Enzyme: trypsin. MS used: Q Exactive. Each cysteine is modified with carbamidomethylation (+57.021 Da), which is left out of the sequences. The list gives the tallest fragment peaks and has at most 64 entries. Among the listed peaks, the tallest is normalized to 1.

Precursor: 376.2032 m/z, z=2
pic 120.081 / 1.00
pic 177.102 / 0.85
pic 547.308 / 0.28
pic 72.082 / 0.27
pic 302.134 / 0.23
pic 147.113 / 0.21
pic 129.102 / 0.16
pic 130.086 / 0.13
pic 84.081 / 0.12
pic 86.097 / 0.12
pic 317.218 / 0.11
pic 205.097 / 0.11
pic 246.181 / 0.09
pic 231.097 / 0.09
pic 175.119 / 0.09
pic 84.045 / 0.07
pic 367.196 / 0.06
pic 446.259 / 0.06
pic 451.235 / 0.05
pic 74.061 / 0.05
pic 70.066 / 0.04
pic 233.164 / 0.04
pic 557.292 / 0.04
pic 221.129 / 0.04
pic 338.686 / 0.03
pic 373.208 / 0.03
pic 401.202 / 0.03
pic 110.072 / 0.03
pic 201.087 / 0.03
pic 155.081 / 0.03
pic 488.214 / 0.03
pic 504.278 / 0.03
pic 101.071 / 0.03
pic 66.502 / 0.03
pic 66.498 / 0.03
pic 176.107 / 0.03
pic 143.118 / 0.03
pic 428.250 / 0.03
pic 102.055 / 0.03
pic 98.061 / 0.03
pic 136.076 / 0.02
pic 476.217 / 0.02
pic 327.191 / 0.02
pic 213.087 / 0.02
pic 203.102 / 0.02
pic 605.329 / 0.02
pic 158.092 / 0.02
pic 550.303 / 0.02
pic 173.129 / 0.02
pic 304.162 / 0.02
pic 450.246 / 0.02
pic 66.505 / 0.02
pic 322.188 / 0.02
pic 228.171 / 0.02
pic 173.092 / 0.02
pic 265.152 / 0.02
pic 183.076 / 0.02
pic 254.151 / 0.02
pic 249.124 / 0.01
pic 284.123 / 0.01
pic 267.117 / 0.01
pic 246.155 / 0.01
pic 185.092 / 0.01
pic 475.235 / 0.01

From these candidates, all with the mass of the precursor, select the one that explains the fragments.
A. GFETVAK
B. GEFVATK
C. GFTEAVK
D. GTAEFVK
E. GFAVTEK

Choice C (GFTEAVK).

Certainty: very strong
Annotated peaks:
immonium V: 72.082
immonium T: 74.061
immonium E-H2O: 84.045
immonium K-NH3: 84.081
immonium E: 102.055
immonium F: 120.081
y1-H2O: 129.102
y1-NH3: 130.086
y1: 147.113
int EA-CO: 173.092
a2: 177.102
int EA-H2O: 183.076
int EA: 201.087
int TE-CO: 203.102
b2: 205.097
int TE-H2O: 213.087
int FT-CO: 221.129
y2-H2O: 228.171
int TE: 231.097
y2: 246.181
int FT: 249.124
y5-H2O++: 265.152
int TEA-H2O: 284.123
int TEA: 302.134
y3: 317.218
y6-H2O++: 338.686
p-H2O++: 367.196
int TEAV: 401.202
y4-H2O: 428.250
y4: 446.259
b5-H2O: 488.214
y5: 547.308